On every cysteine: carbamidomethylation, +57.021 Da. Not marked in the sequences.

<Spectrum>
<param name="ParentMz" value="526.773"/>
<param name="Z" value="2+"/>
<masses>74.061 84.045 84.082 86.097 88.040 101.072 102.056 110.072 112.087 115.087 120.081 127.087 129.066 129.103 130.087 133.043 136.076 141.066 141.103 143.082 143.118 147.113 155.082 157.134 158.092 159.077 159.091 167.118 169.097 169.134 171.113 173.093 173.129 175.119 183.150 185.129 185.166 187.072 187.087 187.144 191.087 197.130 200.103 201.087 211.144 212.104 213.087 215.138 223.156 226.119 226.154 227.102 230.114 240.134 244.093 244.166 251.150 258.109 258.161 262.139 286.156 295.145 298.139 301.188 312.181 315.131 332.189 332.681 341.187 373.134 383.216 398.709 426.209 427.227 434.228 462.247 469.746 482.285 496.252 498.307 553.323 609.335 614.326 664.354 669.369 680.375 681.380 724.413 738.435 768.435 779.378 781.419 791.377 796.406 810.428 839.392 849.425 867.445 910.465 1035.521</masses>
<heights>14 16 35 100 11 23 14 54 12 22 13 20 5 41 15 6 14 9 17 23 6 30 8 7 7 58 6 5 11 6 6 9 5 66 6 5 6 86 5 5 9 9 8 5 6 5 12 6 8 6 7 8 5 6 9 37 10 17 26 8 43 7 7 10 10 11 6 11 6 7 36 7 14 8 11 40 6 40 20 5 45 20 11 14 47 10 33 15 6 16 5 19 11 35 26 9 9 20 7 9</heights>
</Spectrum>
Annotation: 86.097 = imm. L/I, 175.119 = y1+, 143.082 = b2+, 115.087 = a2+, 496.252 = y4+, 609.335 = y5+, 781.419 = y7+, 84.045 = imm. E-H2O, 74.061 = imm. T, 102.056 = imm. E, 136.076 = imm. Y, 112.087 = imm. R-NH3, 680.375 = y6+, 158.092 = y1-NH3+, 910.465 = y8+
First choice: AAETAIAYSR
Conf.: high
Alternative assignments: none close
Monoisotopic mass: 1051.5298 Da | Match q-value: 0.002 | Source protein: Acyl-CoA synthetase (SRIMR7_30350, A0ABY3Z824) | Location: 301-310 | Taxon: Streptomyces rimosus | Neutral mass: 1051.531 Da

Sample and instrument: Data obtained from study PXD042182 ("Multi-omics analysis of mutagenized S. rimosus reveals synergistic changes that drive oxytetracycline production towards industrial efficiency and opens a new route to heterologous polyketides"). Biological source: Streptomyces rimosus subsp. rimosus. Experimental condition: material: cells. Digestion enzyme: trypsin. The instrument used was Q Exactive HF. Where isotope peaks gave a fragment's charge, it was converted to its singly charged m/z.